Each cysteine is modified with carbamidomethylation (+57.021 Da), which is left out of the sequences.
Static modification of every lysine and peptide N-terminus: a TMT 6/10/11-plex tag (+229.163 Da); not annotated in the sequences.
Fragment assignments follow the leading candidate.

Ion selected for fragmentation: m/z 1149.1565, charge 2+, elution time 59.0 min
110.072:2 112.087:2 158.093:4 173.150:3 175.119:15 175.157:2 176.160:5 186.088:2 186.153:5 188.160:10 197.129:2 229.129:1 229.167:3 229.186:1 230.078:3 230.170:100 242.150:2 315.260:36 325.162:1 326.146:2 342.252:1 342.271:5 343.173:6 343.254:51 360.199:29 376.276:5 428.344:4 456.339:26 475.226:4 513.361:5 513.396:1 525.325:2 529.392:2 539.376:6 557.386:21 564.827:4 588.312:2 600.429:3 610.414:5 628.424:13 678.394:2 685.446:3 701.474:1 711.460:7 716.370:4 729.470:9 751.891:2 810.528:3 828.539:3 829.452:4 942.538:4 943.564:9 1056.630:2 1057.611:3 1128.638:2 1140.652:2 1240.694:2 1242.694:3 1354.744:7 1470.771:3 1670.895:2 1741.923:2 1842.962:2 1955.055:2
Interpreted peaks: [(175.119, "y1"), (360.199, "y3"), (475.226, "y4"), (588.312, "y5"), (716.370, "y6"), (829.452, "y7"), (942.538, "y8"), (1240.694, "y11"), (1354.744, "y12"), (1955.055, "y18"), (343.254, "b1"), (456.339, "b2"), (557.386, "b3"), (628.424, "b4"), (729.470, "b5"), (828.539, "b6"), (943.564, "b7"), (1057.611, "b8"), (1128.638, "b9"), (1242.694, "b10"), (158.093, "y1-NH3"), (229.129, "y2-NH3"), (343.173, "y3-NH3"), (539.376, "b3-H2O"), (610.414, "b4-H2O"), (711.460, "b5-H2O"), (810.528, "b6-H2O"), (315.260, "a1"), (428.344, "a2"), (529.392, "a3"), (600.429, "a4"), (701.474, "a5"), (1140.652, "precursor-NH3++"), (186.088, "int. NA"), (230.078, "int. DN"), (242.150, "int. LQ"), (112.087, "R-NH3 immonium"), (230.170, "tag ion")]
Assignment: ILTATVDNANILLQIDNAR
Assignment confidence: 99%
PTMs: only the fixed ones
Elemental formula: C97[13C]4H174N27[15N]O32
Monoisotopic mass: 2296.2953 Da
Precursor mass error: +1.3 ppm
Matched intensity: 84%
Protein match: Keratin, type I cytoskeletal 17 (KRT17, Q04695)
Taxon: Homo sapiens
Precursor neutral mass: 2296.298 Da
Order not shown by the fragments: N17-A18

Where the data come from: Taxon: Mus musculus. Sample details: strain: C57BL/6 background; material: tibialis anterior muscle; health: mixed: healthy and Duchenne muscular dystrophy models; time: 80 weeks of age; multiplexed genotypes: wild type, mdx, mdx52 (3 mice each); fraction: IEF fraction 25. Peptides were produced with trypsin as the protease. Mass spectrometer: Q Exactive. Fragmentation method: HCD.